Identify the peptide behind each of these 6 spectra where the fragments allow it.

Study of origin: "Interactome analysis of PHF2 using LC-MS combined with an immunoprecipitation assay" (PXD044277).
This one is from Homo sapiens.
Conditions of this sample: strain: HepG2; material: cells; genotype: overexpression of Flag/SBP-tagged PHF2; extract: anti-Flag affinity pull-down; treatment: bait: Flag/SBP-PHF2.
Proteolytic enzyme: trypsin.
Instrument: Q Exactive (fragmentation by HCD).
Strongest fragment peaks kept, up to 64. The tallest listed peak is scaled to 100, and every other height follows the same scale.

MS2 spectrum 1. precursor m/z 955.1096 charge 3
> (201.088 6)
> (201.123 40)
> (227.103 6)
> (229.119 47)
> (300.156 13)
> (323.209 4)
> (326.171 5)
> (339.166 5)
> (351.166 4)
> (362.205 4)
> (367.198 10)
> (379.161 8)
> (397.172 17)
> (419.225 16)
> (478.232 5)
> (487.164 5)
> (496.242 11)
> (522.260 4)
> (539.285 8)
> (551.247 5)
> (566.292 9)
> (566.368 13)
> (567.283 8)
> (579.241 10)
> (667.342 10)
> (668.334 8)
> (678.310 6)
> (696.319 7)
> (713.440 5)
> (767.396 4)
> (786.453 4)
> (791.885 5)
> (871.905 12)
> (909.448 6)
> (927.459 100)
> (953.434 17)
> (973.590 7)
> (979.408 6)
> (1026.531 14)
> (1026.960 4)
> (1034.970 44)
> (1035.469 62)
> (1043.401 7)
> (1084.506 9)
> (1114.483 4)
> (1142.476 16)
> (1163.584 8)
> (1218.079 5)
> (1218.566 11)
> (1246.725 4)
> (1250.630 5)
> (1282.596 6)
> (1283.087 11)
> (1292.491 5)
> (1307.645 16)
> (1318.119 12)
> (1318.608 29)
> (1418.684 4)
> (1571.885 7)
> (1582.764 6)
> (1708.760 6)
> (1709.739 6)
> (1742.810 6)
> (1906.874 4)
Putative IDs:
1. VEAEDVGVYYC[Carbamidomethyl]AN[Ammonia-loss]LQELPYTFGGGTK (unlikely, 25%)
2. VEAEDVGVYYC[Carbamidomethyl]ANLQ[Ammonia-loss]ELPYTFGGGTK (unlikely, 10%)
Fragment annotation under the best match:
> (201.088 6) (?)
> (201.123 40) (a(2))
> (227.103 6) (?)
> (229.119 47) (b(2))
> (300.156 13) (b(3))
> (323.209 4) (?)
> (326.171 5) (?)
> (339.166 5) (int(N[Ammonia-loss]LQ))
> (351.166 4) (?)
> (362.205 4) (y(4))
> (367.198 10) (?)
> (379.161 8) (?)
> (397.172 17) (?)
> (419.225 16) (y(5))
> (478.232 5) (?)
> (487.164 5) (int(YYC[Carbamidomethyl]))
> (496.242 11) (?)
> (522.260 4) (?)
> (539.285 8) (?)
> (551.247 5) (?)
> (566.292 9) (y(6))
> (566.368 13) (?)
> (567.283 8) (?)
> (579.241 10) (?)
> (667.342 10) (y(7))
> (668.334 8) (?)
> (678.310 6) (?)
> (696.319 7) (?)
> (713.440 5) (?)
> (767.396 4) (?)
> (786.453 4) (?)
> (791.885 5) (?)
> (871.905 12) (?)
> (909.448 6) (y(9)-18)
> (927.459 100) (y(9))
> (953.434 17) (?)
> (973.590 7) (?)
> (979.408 6) (?)
> (1026.531 14) (?)
> (1026.960 4) (?)
> (1034.970 44) (?)
> (1035.469 62) (?)
> (1043.401 7) (?)
> (1084.506 9) (?)
> (1114.483 4) (?)
> (1142.476 16) (?)
> (1163.584 8) (?)
> (1218.079 5) (y(22)^2)
> (1218.566 11) (?)
> (1246.725 4) (?)
> (1250.630 5) (?)
> (1282.596 6) (y(23)^2)
> (1283.087 11) (y(23)^2 iso1)
> (1292.491 5) (?)
> (1307.645 16) (?)
> (1318.119 12) (y(24)^2)
> (1318.608 29) (?)
> (1418.684 4) (?)
> (1571.885 7) (?)
> (1582.764 6) (?)
> (1708.760 6) (?)
> (1709.739 6) (?)
> (1742.810 6) (?)
> (1906.874 4) (?)

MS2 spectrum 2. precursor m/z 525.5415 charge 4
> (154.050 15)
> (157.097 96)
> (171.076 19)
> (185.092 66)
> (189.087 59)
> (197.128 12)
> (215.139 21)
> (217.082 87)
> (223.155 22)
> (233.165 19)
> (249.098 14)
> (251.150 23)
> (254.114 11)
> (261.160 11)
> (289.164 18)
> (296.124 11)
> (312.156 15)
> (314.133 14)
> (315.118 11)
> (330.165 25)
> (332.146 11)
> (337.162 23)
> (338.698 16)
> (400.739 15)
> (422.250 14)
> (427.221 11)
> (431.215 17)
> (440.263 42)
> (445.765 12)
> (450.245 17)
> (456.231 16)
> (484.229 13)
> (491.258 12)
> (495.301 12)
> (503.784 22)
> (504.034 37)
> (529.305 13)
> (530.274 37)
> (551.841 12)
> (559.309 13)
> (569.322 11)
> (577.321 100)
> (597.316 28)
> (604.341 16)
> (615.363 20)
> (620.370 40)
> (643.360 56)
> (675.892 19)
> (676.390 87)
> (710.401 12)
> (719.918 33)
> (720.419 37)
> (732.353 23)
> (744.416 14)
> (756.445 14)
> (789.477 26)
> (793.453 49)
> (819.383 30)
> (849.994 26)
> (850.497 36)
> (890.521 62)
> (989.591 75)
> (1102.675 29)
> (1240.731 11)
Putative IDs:
1. SPSELFAQHIVTIVHH[Carbamidomethyl]VK (likely, 70%)
Fragment annotation:
> (154.050 15) (?)
> (157.097 96) (a(2))
> (171.076 19) (?)
> (185.092 66) (b(2))
> (189.087 59) (int(SE-28))
> (197.128 12) (int(TI-18))
> (215.139 21) (int(TI))
> (217.082 87) (int(SE))
> (223.155 22) (int(HI-28))
> (233.165 19) (int(LF-28))
> (249.098 14) (?)
> (251.150 23) (int(HI))
> (254.114 11) (b(3)-18)
> (261.160 11) (int(LF))
> (289.164 18) (y(4)^2)
> (296.124 11) (int(PSE-18))
> (312.156 15) (int(SEL-18))
> (314.133 14) (int(PSE))
> (315.118 11) (?)
> (330.165 25) (int(SEL))
> (332.146 11) (int(HH[Carbamidomethyl]))
> (337.162 23) (int(AQH))
> (338.698 16) (y(5)^2)
> (400.739 15) (?)
> (422.250 14) (y(3)-18)
> (427.221 11) (int(PSEL))
> (431.215 17) (int(VHH[Carbamidomethyl]))
> (440.263 42) (y(3))
> (445.765 12) (y(7)^2)
> (450.245 17) (int(AQHI))
> (456.231 16) (?)
> (484.229 13) (int(FAQH))
> (491.258 12) (?)
> (495.301 12) (y(8)^2)
> (503.784 22) (y(17)^4)
> (504.034 37) (y(17)^4 iso1)
> (529.305 13) (y(13)^3)
> (530.274 37) (?)
> (551.841 12) (y(9)^2)
> (559.309 13) (y(4)-18)
> (569.322 11) (?)
> (577.321 100) (y(4))
> (597.316 28) (?)
> (604.341 16) (?)
> (615.363 20) (?)
> (620.370 40) (y(10)^2)
> (643.360 56) (?)
> (675.892 19) (y(11)-17^2)
> (676.390 87) (y(5))
> (710.401 12) (?)
> (719.918 33) (y(12)^2)
> (720.419 37) (y(12)^2 iso1)
> (732.353 23) (b(7))
> (744.416 14) (?)
> (756.445 14) (?)
> (789.477 26) (y(6))
> (793.453 49) (y(13)^2)
> (819.383 30) (?)
> (849.994 26) (y(14)^2)
> (850.497 36) (y(14)^2 iso1)
> (890.521 62) (y(7))
> (989.591 75) (y(8))
> (1102.675 29) (y(9))
> (1240.731 11) (?)

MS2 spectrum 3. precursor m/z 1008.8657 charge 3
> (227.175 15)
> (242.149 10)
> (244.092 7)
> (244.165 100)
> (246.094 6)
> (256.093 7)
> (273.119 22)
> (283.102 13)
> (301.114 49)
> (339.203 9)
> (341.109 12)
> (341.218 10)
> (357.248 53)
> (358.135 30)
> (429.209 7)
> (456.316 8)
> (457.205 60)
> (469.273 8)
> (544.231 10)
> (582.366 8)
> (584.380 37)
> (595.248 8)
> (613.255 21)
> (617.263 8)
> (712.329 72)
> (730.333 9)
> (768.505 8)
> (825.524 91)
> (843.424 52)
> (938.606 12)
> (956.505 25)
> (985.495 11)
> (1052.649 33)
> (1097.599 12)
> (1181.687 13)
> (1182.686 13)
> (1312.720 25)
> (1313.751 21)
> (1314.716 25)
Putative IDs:
1. [Carbamidomethyl]-NEGVSSVLLGASNADQLMENIGAIQVLPK (likely, 70%)
Fragment annotation:
> (227.175 15) (int(LL))
> (242.149 10) (int(QL))
> (244.092 7) (int(DQ))
> (244.165 100) (y(2))
> (246.094 6) (?)
> (256.093 7) (?)
> (273.119 22) (a(2))
> (283.102 13) (b(2)-18)
> (301.114 49) (b(2))
> (339.203 9) (?)
> (341.109 12) (b(3)-17)
> (341.218 10) (int(IQV))
> (357.248 53) (y(3))
> (358.135 30) (b(3))
> (429.209 7) (a(4))
> (456.316 8) (y(4))
> (457.205 60) (b(4))
> (469.273 8) (?)
> (544.231 10) (b(5))
> (582.366 8) (?)
> (584.380 37) (y(5))
> (595.248 8) (?)
> (613.255 21) (b(6)-18)
> (617.263 8) (?)
> (712.329 72) (b(7)-18)
> (730.333 9) (b(7))
> (768.505 8) (y(7))
> (825.524 91) (y(8))
> (843.424 52) (b(8))
> (938.606 12) (y(9))
> (956.505 25) (b(9))
> (985.495 11) (?)
> (1052.649 33) (y(10))
> (1097.599 12) (?)
> (1181.687 13) (y(11))
> (1182.686 13) (y(11) iso1)
> (1312.720 25) (y(12))
> (1313.751 21) (?)
> (1314.716 25) (?)

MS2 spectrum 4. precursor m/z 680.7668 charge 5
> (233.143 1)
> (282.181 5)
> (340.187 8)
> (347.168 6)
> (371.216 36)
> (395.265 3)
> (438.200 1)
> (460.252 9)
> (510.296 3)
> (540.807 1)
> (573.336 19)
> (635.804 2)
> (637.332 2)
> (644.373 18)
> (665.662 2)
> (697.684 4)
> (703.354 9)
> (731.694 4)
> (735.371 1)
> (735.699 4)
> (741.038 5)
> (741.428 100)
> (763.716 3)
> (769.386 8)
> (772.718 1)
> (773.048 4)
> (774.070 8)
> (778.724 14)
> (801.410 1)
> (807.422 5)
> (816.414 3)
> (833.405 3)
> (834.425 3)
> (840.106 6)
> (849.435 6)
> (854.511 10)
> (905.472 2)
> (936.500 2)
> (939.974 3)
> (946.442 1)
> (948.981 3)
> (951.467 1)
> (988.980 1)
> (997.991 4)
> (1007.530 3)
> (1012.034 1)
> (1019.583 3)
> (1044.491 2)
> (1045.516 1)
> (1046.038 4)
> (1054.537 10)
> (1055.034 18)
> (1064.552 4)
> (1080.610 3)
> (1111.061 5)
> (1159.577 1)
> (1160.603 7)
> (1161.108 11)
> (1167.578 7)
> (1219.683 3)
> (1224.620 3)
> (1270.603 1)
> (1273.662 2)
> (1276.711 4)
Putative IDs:
1. VLLSLEH[Carbamidomethyl]GLWAPNLHFHSPNPEIPALLDGR (unlikely, 20%)
2. VLLSLE[Carbamidomethyl]HGLWAPNLHFHSPNPEIPALLDGR (unlikely, 10%)
Fragment annotation under the best match:
> (233.143 1) (?)
> (282.181 5) (int(IPA))
> (340.187 8) (int(PEI))
> (347.168 6) (y(3))
> (371.216 36) (y(7)^2)
> (395.265 3) (b(4)-18)
> (438.200 1) (int(PNPE))
> (460.252 9) (y(4))
> (510.296 3) (b(9)^2)
> (540.807 1) (y(10)^2)
> (573.336 19) (y(5))
> (635.804 2) (?)
> (637.332 2) (?)
> (644.373 18) (y(6))
> (665.662 2) (?)
> (697.684 4) (?)
> (703.354 9) (?)
> (731.694 4) (?)
> (735.371 1) (?)
> (735.699 4) (?)
> (741.038 5) (?)
> (741.428 100) (y(7))
> (763.716 3) (?)
> (769.386 8) (?)
> (772.718 1) (?)
> (773.048 4) (?)
> (774.070 8) (b(20)^3)
> (778.724 14) (?)
> (801.410 1) (?)
> (807.422 5) (?)
> (816.414 3) (?)
> (833.405 3) (?)
> (834.425 3) (?)
> (840.106 6) (?)
> (849.435 6) (b(22)^3)
> (854.511 10) (y(8))
> (905.472 2) (?)
> (936.500 2) (?)
> (939.974 3) (?)
> (946.442 1) (?)
> (948.981 3) (?)
> (951.467 1) (?)
> (988.980 1) (?)
> (997.991 4) (?)
> (1007.530 3) (?)
> (1012.034 1) (?)
> (1019.583 3) (b(9))
> (1044.491 2) (?)
> (1045.516 1) (?)
> (1046.038 4) (b(18)-18^2)
> (1054.537 10) (?)
> (1055.034 18) (?)
> (1064.552 4) (?)
> (1080.610 3) (y(10))
> (1111.061 5) (?)
> (1159.577 1) (?)
> (1160.603 7) (b(20)^2)
> (1161.108 11) (b(20)^2 iso1)
> (1167.578 7) (?)
> (1219.683 3) (?)
> (1224.620 3) (?)
> (1270.603 1) (?)
> (1273.662 2) (b(22)^2)
> (1276.711 4) (b(11))

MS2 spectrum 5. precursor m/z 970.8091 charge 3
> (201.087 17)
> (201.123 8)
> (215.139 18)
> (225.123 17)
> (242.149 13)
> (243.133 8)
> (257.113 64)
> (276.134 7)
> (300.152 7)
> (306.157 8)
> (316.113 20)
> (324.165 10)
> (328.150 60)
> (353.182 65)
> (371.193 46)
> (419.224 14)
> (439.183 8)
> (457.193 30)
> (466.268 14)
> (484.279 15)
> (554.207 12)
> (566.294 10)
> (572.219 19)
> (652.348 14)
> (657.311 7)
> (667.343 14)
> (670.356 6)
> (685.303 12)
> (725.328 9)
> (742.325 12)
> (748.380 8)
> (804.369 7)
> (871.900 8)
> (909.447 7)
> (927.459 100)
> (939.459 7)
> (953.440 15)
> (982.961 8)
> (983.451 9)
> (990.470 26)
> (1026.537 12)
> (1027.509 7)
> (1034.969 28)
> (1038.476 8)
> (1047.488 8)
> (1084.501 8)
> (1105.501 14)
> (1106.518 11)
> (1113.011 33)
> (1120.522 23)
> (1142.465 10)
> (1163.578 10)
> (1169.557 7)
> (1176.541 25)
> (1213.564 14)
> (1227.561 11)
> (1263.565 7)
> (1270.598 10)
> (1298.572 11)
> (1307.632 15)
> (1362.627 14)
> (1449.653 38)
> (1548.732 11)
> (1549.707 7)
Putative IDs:
1. EIQLWFQSSELVSWADGGQHSSIHPA selected as M+1 (probable, 90%)
Mods: none; Elemental formula: C131H189N35O41; Bond coverage: 15 of 25; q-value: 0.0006; Protein match: Nucleoside diphosphate kinase, mitochondrial (NME4, O00746); Position in protein: 162-187
Fragment annotation:
> (201.087 17) (?)
> (201.123 8) (int(SI))
> (215.139 18) (a(2))
> (225.123 17) (b(2)-18)
> (242.149 13) (int(IQ))
> (243.133 8) (b(2))
> (257.113 64) (?)
> (276.134 7) (int(FQ))
> (300.152 7) (?)
> (306.157 8) (y(6)^2)
> (316.113 20) (?)
> (324.165 10) (y(3))
> (328.150 60) (?)
> (353.182 65) (b(3)-18)
> (371.193 46) (b(3))
> (419.224 14) (?)
> (439.183 8) (?)
> (457.193 30) (?)
> (466.268 14) (b(4)-18)
> (484.279 15) (b(4))
> (554.207 12) (?)
> (566.294 10) (?)
> (572.219 19) (?)
> (652.348 14) (b(5)-18)
> (657.311 7) (?)
> (667.343 14) (?)
> (670.356 6) (b(5))
> (685.303 12) (?)
> (725.328 9) (y(14)^2)
> (742.325 12) (?)
> (748.380 8) (y(7))
> (804.369 7) (?)
> (871.900 8) (?)
> (909.447 7) (?)
> (927.459 100) (b(7)-18)
> (939.459 7) (y(18)^2)
> (953.440 15) (?)
> (982.961 8) (y(19)^2)
> (983.451 9) (?)
> (990.470 26) (y(10))
> (1026.537 12) (?)
> (1027.509 7) (?)
> (1034.969 28) (?)
> (1038.476 8) (y(20)-17^2)
> (1047.488 8) (?)
> (1084.501 8) (?)
> (1105.501 14) (y(11))
> (1106.518 11) (?)
> (1113.011 33) (?)
> (1120.522 23) (y(21)^2)
> (1142.465 10) (?)
> (1163.578 10) (?)
> (1169.557 7) (?)
> (1176.541 25) (y(12))
> (1213.564 14) (y(22)^2)
> (1227.561 11) (?)
> (1263.565 7) (?)
> (1270.598 10) (?)
> (1298.572 11) (?)
> (1307.632 15) (?)
> (1362.627 14) (y(13))
> (1449.653 38) (y(14))
> (1548.732 11) (y(15))
> (1549.707 7) (?)

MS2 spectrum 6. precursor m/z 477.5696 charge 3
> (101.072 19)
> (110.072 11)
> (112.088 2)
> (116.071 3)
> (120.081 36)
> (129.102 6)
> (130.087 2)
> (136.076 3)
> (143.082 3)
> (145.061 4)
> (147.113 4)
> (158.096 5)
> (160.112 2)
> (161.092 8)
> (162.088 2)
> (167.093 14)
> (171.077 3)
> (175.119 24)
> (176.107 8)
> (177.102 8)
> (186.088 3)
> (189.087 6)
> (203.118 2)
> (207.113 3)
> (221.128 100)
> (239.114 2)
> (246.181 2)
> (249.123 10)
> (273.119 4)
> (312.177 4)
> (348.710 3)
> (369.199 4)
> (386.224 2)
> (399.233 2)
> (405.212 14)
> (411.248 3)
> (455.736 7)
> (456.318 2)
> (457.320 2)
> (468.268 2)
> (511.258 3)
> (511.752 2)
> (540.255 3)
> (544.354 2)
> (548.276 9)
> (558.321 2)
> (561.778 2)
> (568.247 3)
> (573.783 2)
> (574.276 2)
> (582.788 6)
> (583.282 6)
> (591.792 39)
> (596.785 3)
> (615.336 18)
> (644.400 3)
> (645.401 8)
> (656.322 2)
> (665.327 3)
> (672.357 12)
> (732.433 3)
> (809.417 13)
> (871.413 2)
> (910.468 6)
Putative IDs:
1. TFSGQTHGFVH[Carbamidomethyl]R (possible, 60%)
2. TFSGQTH[Carbamidomethyl]GFVHR (unlikely, 10%)
Fragment annotation under the best match:
> (101.072 19) (imm. Q)
> (110.072 11) (imm. H)
> (112.088 2) (imm. R-17)
> (116.071 3) (?)
> (120.081 36) (imm. F)
> (129.102 6) (?)
> (130.087 2) (?)
> (136.076 3) (?)
> (143.082 3) (?)
> (145.061 4) (int(SG))
> (147.113 4) (?)
> (158.096 5) (?)
> (160.112 2) (?)
> (161.092 8) (?)
> (162.088 2) (?)
> (167.093 14) (?)
> (171.077 3) (?)
> (175.119 24) (y(1))
> (176.107 8) (?)
> (177.102 8) (?)
> (186.088 3) (int(GQ))
> (189.087 6) (?)
> (203.118 2) (?)
> (207.113 3) (?)
> (221.128 100) (a(2))
> (239.114 2) (int(TH))
> (246.181 2) (?)
> (249.123 10) (b(2))
> (273.119 4) (int(SGQ))
> (312.177 4) (?)
> (348.710 3) (?)
> (369.199 4) (y(2))
> (386.224 2) (?)
> (399.233 2) (?)
> (405.212 14) (y(6)^2)
> (411.248 3) (?)
> (455.736 7) (y(7)^2)
> (456.318 2) (?)
> (457.320 2) (?)
> (468.268 2) (y(3))
> (511.258 3) (?)
> (511.752 2) (?)
> (540.255 3) (?)
> (544.354 2) (?)
> (548.276 9) (y(9)^2)
> (558.321 2) (?)
> (561.778 2) (?)
> (568.247 3) (?)
> (573.783 2) (?)
> (574.276 2) (?)
> (582.788 6) (y(10)-18^2)
> (583.282 6) (y(10)-17^2)
> (591.792 39) (y(10)^2)
> (596.785 3) (?)
> (615.336 18) (y(4))
> (644.400 3) (?)
> (645.401 8) (?)
> (656.322 2) (y(11)-18^2)
> (665.327 3) (y(11)^2)
> (672.357 12) (y(5))
> (732.433 3) (?)
> (809.417 13) (y(6))
> (871.413 2) (?)
> (910.468 6) (y(7))